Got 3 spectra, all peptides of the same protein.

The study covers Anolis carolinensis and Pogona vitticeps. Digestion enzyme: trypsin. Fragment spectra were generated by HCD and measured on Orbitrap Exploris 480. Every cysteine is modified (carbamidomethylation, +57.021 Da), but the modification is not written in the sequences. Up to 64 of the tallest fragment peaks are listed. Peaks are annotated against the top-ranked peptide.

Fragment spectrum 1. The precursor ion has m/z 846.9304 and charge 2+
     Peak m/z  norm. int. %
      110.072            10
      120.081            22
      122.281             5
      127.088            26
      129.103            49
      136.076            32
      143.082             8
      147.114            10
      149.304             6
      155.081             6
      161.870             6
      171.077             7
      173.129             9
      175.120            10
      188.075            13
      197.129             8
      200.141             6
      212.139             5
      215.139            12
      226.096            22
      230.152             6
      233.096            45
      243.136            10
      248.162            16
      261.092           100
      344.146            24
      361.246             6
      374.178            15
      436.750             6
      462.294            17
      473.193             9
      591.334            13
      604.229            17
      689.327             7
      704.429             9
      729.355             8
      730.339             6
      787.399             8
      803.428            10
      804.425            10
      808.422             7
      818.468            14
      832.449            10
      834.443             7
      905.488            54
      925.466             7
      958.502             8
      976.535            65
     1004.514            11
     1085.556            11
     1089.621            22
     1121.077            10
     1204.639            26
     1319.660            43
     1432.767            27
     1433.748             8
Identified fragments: 129.103 -> y1-H2O; 147.114 -> y1; 197.129 -> int. TI-H2O; 215.139 -> int. TI; 230.152 -> y2-H2O; 233.096 -> a2; 243.136 -> int. EI; 248.162 -> y2; 261.092 -> b2; 344.146 -> int. IDD; 361.246 -> y3; 374.178 -> b3; 462.294 -> y4; 473.193 -> int. EIDD; 591.334 -> y5; 604.229 -> b5; 704.429 -> y6; 818.468 -> y7; 905.488 -> y8; 976.535 -> y9; 1089.621 -> y10; 1204.639 -> y11; 1319.660 -> y12; 1432.767 -> y13
First choice: MEIDDLASNLETITK
Chance of being right: 99%
Lower-ranked matches: none close

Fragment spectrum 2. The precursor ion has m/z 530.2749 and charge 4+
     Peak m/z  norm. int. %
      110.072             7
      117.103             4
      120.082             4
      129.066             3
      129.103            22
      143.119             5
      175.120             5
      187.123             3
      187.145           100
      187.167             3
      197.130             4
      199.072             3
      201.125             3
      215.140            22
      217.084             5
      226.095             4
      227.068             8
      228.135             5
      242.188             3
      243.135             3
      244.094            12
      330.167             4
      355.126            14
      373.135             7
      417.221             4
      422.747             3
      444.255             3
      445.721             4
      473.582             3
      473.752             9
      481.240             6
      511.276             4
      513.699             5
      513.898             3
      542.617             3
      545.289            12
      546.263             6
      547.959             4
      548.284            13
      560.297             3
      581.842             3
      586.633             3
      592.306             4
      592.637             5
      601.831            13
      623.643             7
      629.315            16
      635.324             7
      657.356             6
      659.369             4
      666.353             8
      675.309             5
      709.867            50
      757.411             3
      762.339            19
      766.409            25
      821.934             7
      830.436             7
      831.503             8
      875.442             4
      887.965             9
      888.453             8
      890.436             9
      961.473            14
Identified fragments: 175.120 -> y1; 187.145 -> a2; 197.130 -> b2-H2O; 199.072 -> int. SE-H2O; 201.125 -> int. LS; 215.140 -> b2; 217.084 -> int. SE; 242.188 -> int. LK; 243.135 -> int. LE; 244.094 -> int. DQ; 330.167 -> int. LSE; 355.126 -> int. EDQ-H2O; 373.135 -> int. EDQ; 417.221 -> y3; 445.721 -> y7++; 473.582 -> y12+++; 481.240 -> y8++; 511.276 -> y13+++; 545.289 -> y9++; 546.263 -> y4; 592.306 -> y15+++; 592.637 -> y15+++ iso1; 601.831 -> y10++; 635.324 -> y16+++; 666.353 -> y11++; 675.309 -> y5; 709.867 -> y12++; 757.411 -> y13-H2O++; 762.339 -> y6; 766.409 -> y13++; 821.934 -> y14-NH3++; 830.436 -> y14++; 890.436 -> y7; 961.473 -> y8
First choice: TLEDQLSELKAKSEENQR
Chance of being right: 99%
Lower-ranked matches: none close

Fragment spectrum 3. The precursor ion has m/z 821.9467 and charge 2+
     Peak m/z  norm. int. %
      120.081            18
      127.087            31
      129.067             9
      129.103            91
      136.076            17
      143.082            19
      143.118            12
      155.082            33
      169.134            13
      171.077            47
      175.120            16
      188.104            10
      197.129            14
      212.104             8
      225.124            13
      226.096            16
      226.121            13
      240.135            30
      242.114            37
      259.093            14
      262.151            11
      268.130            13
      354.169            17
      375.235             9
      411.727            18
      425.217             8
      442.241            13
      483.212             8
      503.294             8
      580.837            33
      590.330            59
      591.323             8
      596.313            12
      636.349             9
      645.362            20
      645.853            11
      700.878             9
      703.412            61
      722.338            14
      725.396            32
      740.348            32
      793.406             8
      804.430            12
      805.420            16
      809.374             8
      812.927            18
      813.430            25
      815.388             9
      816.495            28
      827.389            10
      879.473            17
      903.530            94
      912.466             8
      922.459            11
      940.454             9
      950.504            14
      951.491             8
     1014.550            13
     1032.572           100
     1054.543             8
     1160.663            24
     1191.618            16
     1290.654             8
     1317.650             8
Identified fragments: 175.120 -> y1; 197.129 -> a2; 225.124 -> b2; 259.093 -> int. EE; 262.151 -> y2; 354.169 -> b3; 375.235 -> y3; 483.212 -> b4; 503.294 -> y4; 580.837 -> y10++; 590.330 -> y5; 636.349 -> y11-H2O++; 645.362 -> y11++; 700.878 -> y12-H2O++; 703.412 -> y6; 722.338 -> b6-H2O; 740.348 -> b6; 809.374 -> b7-H2O; 812.927 -> precursor-H2O++; 813.430 -> precursor-NH3++; 816.495 -> y7; 827.389 -> b7; 903.530 -> y8; 912.466 -> a8; 922.459 -> b8-H2O; 940.454 -> b8; 1014.550 -> y9-H2O; 1032.572 -> y9; 1160.663 -> y10
First choice: [Gln->pyro-Glu]-QIEEKESIISQLSR
Chance of being right: 90%
Lower-ranked matches: none close

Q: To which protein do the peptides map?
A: Myosin-3 (LOC110075072, A0ABM5FM89, Pogona vitticeps).